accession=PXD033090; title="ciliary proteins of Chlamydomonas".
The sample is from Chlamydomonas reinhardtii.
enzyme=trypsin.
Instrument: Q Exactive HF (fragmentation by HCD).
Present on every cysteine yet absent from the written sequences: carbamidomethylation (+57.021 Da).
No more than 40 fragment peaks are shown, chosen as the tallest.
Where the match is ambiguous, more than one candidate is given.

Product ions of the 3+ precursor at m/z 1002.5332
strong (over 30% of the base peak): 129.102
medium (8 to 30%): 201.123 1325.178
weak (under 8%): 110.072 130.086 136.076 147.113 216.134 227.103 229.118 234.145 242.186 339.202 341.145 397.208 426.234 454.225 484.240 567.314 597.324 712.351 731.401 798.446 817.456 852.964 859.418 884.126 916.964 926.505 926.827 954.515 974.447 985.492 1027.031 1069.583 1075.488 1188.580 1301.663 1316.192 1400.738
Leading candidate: DLKPENILLHHTGHVLLTDFDLSYSK
Probability correct: 99%
Close rivals: none
Chemical formula: C137H213N35O41; Theoretical neutral mass: 3004.5658 Da; Precursor error: +4.0 ppm; Cleavages seen: 16 of 25; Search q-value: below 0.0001; From protein: Phototropin (PHOT, Q8LPD9); Measured neutral mass: 3004.578 Da; Residues whose order the peaks leave open: D1-L2, P4-L9, H11-H14
Matched peaks: 110.07 -> Imm-H, 129.10 -> y1-18, 130.09 -> y1-17, 136.08 -> Imm-Y, 147.11 -> y1, 201.12 -> a2, 216.13 -> y2-18, 229.12 -> b2, 234.15 -> y2, 339.20 -> b3-18, 341.15 -> int PEN, 397.21 -> y3, 484.24 -> y4, 567.31 -> int PENIL, 597.32 -> y5, 712.35 -> y6, 852.96 -> b15^2+, 859.42 -> y7, 916.96 -> y16^2+, 974.45 -> y8, 985.49 -> y17^2+, 1075.49 -> y9, 1188.58 -> y10, 1301.66 -> y11, 1316.19 -> y23-18^2+, 1325.18 -> y23^2+, 1400.74 -> y12